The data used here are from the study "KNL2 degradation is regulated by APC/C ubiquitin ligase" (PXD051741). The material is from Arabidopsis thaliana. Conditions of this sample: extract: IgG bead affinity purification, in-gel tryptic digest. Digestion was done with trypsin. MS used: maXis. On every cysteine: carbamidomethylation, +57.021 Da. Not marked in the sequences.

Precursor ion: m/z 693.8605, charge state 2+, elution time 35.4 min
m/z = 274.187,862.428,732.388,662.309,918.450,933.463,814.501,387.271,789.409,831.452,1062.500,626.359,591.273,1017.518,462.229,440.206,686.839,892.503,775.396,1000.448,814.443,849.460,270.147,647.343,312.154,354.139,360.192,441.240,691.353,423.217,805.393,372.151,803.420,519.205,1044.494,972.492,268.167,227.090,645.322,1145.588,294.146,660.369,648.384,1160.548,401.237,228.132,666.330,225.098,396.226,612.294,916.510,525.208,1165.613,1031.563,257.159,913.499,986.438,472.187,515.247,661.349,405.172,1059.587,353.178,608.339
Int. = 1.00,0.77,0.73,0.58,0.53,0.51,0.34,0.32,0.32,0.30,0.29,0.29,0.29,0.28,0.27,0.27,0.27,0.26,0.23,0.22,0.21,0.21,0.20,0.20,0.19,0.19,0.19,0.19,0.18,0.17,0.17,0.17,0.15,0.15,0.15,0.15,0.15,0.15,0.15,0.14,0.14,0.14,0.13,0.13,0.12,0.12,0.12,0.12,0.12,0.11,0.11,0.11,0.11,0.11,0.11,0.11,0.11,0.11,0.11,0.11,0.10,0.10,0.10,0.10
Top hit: unassigned
Measured neutral mass: 1385.706 Da